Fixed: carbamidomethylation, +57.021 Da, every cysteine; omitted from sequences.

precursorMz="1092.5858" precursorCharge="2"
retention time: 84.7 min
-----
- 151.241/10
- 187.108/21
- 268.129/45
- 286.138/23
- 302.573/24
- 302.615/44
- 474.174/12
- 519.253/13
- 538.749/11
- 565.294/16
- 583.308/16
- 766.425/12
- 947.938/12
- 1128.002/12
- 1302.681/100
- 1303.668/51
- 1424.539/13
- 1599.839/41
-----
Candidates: {"SVIPTSPTVPLLEMTVWEGK": "60%", "another sequence or form": "40%"}
Fragment ions:
-----
- 151.241/10 "unknown"
- 187.108/21 "b2"
- 268.129/45 "internal-PTS-H2O"
- 286.138/23 "internal-PTS"
- 302.573/24 "unknown"
- 302.615/44 "unknown"
- 474.174/12 "unknown"
- 519.253/13 "y4"
- 538.749/11 "unknown"
- 565.294/16 "unknown"
- 583.308/16 "internal-PTSPTV"
- 766.425/12 "unknown"
- 947.938/12 "unknown"
- 1128.002/12 "unknown"
- 1302.681/100 "y11"
- 1303.668/51 "unknown"
- 1424.539/13 "unknown"
- 1599.839/41 "y14"
-----

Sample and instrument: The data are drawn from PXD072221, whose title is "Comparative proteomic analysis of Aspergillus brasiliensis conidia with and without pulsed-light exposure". Sample: Aspergillus brasiliensis CBS 101740. Proteins were subjected to digestion with trypsin. Run on Q Exactive HF.